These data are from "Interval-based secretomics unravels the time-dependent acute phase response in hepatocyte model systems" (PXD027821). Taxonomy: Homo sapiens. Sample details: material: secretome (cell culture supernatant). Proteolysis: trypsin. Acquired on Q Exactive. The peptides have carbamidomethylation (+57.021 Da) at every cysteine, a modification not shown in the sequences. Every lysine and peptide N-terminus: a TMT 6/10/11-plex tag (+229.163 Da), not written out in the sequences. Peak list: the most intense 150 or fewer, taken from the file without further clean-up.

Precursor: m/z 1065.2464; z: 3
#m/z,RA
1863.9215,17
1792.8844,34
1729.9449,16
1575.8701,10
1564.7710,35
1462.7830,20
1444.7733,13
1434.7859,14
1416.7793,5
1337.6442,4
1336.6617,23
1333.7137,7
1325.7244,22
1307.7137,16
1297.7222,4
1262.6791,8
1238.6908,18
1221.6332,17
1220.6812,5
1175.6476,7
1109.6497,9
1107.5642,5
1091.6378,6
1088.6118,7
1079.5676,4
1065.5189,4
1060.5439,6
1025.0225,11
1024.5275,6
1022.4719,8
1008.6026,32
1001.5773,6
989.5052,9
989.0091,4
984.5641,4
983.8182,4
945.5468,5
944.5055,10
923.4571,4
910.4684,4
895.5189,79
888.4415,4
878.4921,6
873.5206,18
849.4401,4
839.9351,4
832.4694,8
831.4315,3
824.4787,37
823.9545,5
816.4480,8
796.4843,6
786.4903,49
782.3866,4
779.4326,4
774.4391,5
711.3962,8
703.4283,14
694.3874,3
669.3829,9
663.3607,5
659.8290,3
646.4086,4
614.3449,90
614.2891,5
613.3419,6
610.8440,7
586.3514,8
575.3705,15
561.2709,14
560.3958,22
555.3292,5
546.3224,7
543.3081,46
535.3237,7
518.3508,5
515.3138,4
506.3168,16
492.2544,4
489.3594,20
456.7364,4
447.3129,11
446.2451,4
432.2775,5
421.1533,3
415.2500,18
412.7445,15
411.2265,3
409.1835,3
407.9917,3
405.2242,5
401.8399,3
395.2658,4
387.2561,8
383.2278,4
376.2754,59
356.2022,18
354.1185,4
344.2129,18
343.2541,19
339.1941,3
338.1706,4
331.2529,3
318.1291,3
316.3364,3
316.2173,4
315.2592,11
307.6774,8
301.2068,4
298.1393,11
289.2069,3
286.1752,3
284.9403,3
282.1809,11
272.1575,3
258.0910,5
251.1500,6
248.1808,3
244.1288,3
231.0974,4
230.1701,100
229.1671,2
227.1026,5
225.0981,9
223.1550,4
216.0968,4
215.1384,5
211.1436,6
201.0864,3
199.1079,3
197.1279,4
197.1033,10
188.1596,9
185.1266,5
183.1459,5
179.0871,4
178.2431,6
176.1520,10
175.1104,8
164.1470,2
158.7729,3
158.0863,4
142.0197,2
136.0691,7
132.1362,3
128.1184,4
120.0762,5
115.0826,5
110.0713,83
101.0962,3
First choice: NAQAPLALTESHLATLASSSQSPEAIK
Certainty: fairly confident
Alternatives: nothing close
Mods: only the fixed ones
Chemical formula: C133[13C]8H235N35[15N]2O46
Monoisotopic mass: 3192.7396 Da
Explained intensity: 62%
Backbone bonds with an ion: 24 of 26
Protein: Dual E2 ubiquitin-conjugating enzyme/E3 ubiquitin-protein ligase BIRC6 (BIRC6, Q9NR09)
Residues: 3598-3624
Measured neutral mass: 3192.717 Da
Order not fixed by the main ion series: T15-L16, P23-E24
Assignments: y1 376.28, y2 489.36, y3 560.40, y5 786.49, y6 873.52, y7 1001.58, y8 1088.61, y9 1175.65, y10 1262.68, y11 1333.71, b1 344.21, b2 415.25, b3 543.31, b4 614.34, b5 711.40, b6 824.48, b7 895.52, b8 1008.60, b9 1109.65, b10 1238.69, b11 1325.72, b12 1462.78, b13 1575.87, b14++ 823.95, y7-NH3 984.56, y26-H2O++ 1416.78, b7-NH3 878.49, b9-H2O 1091.64, b10-H2O 1220.68, b11-H2O 1307.71, b12-H2O 1444.77, b13-H2O++ 779.43, b15-H2O 1729.94, a1 316.22, a2 387.26, a3 515.31, a4 586.35, a6 796.48, a11 1297.72, a12 1434.79, internal LA 185.13, internal SH-CO 197.10, internal LT-H2O 197.13, internal PE-CO 199.11, internal EA 201.09, internal PL 211.14, internal LT 215.14, internal SQ 216.10, internal HL-CO 223.16, internal SH 225.10, internal PE 227.10, internal TE 231.10, internal HL 251.15, internal LAS 272.16, internal APL 282.18, internal ALT 286.18, internal PEA 298.14, internal TES 318.13, internal PLAL 395.27, internal PEAI 411.23, H immonium 110.07, intact tag 230.17